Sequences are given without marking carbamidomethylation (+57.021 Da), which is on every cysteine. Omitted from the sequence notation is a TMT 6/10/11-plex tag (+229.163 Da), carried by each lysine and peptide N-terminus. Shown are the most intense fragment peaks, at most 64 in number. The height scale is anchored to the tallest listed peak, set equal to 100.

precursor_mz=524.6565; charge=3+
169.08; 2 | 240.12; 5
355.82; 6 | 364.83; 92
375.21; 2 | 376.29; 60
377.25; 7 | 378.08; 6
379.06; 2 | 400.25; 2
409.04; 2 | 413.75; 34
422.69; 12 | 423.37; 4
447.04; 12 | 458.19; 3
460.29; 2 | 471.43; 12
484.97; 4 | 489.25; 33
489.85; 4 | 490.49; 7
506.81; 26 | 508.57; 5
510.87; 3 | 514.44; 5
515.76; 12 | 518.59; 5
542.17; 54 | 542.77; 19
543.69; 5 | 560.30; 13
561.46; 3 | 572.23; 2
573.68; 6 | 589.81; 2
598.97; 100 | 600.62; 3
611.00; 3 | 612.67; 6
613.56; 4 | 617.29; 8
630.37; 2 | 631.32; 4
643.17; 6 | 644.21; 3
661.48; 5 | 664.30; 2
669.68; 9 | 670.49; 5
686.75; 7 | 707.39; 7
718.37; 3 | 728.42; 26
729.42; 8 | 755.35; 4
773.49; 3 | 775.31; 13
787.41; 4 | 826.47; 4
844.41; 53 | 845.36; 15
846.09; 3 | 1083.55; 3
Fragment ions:
ion	m/z
y1 +K	376.29
y2 +L	489.25
y3 +A	560.30
y4 +A	631.32
y5 +P	728.42
y5^2+	364.83
y6^2+ +A	400.25
b2 +DL	458.19
b5 +VES	773.49
b6 +A	844.41
b6^2+	422.69
b7^2+ +P	471.43
b8^2+ +A	506.81
b9 +A	1083.55
b9^2+	542.17
b10^2+ +L	598.97
b6-18^2+	413.75
y1 iso1	377.25
y3 iso1	561.46
y5 iso1	729.42
b6 iso1	845.36
Best match: DLVESAPAALK, high
Elemental formula: C65[13C]8H124N14[15N]2O21; Calculated mass: 1570.9336 Da; Error: +8.9 ppm; Matched intensity: 71%; Backbone bonds with an ion: 7 of 10; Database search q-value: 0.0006; Protein: Large ribosomal subunit protein bL12 (rplL, P0A7K4); Taxon: Escherichia coli; Precursor neutral mass: 1570.948 Da; Stretches of unproven order: D1-L2, V3-S5

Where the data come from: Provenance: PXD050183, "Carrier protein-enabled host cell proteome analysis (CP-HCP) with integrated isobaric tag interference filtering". Sample organism: Escherichia coli. Sample details: strain: DH5-alpha; material: cell lysate digest; medium: LB broth. Proteins were proteolysed with trypsin. Mass spectrometer: Orbitrap Fusion. Fragmentation method: CID. Low-resolution MS/MS; allow 0.5 m/z on fragment masses.